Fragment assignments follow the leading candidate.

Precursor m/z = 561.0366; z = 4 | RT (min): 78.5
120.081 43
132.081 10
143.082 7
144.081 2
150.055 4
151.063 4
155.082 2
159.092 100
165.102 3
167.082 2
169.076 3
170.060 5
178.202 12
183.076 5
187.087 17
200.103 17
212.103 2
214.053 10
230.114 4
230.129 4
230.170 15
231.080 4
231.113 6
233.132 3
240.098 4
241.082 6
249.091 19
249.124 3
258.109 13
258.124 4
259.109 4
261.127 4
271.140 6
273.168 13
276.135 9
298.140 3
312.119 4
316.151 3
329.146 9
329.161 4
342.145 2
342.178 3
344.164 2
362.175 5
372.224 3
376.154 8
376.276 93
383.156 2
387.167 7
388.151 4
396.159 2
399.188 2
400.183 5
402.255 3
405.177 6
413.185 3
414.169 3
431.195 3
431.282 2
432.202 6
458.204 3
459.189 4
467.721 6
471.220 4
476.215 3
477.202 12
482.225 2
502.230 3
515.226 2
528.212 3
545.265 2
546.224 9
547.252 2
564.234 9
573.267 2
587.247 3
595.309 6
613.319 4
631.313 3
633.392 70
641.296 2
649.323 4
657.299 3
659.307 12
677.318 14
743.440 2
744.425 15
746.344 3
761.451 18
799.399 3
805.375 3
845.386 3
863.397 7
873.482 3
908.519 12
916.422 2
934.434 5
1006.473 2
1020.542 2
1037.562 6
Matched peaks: y1 +K[+229.1629] = 376.276, y3 +AW = 633.392, y4 +Q = 761.451, y5 +F = 908.519, y6 +E = 1037.562, b2 +TM[+15.9949] = 249.091, b3 +L = 362.175, b4 +D = 477.202, b5 +S = 564.234, b6 +L = 677.318, b7 +W = 863.397, b8 +A = 934.434, y2-NH3^2 = 273.168, y4-H2O = 743.440, y4-NH3 = 744.425, y6-NH3 = 1020.542, b2-H2O = 231.080, b3-H2O = 344.164, b4-H2O = 459.189, b5-H2O = 546.224, b6-CH4SO = 613.319, b6-H2O = 659.307, b7-CH4SO = 799.399, b7-H2O = 845.386, b8-H2O = 916.422, a6 = 649.323, int(AA) = 143.082, int(AQ) = 200.103, int(QE-CO) = 230.114, int(WA-CO) = 230.129, int(M[+15.9949]L-CO) = 233.132, int(QE-H2O) = 240.098, int(QE) = 258.109, int(WA) = 258.124, int(M[+15.9949]L) = 261.127, int(AAQ) = 271.140, int(FQ) = 276.135, int(LDS-H2O) = 298.140, int(LDS) = 316.151, int(AQE) = 329.146, int(WAA) = 329.161, int(AAAQ) = 342.178, int(M[+15.9949]LD) = 376.154, int(QEF-H2O) = 387.167, int(AAQE) = 400.183, int(QEF) = 405.177, int(AQEF) = 476.215, int(DSLW) = 502.230, Imm-F = 120.081, Imm-W = 159.092, intact tag = 230.170
Putative peptide: TM[+15.9949]LDSLWAAAQEFQAWK[+229.1629]
Probability: 0.99
Competing matches: none
Modified residues: oxidation on M2 and a TMT 6/10/11-plex tag on K17
Elemental formula: C100[13C]4H154N23[15N]O29S
Theoretical neutral mass: 2240.1139 Da
Mass error: +1.5 ppm
Intensity explained: 76%
Protein: Triokinase/FMN cyclase (Tkfc, Q8VC30)
Organism: Mus musculus
Measured neutral mass: 2240.117 Da
Order taken from the database: T1-M2, A9-Q11, A15-W16

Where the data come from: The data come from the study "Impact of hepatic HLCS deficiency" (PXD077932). The sample originates from Mus musculus. The sample: run type: fraction series; material: liver; genotype: Hlcs floxed; time: 24 h fasted; tmt mix: eGFP-injected control and iCre-injected Hlcs liver knockout; fraction: 8. enzyme=trypsin. How were the spectra acquired? On Orbitrap Fusion Lumos, using HCD.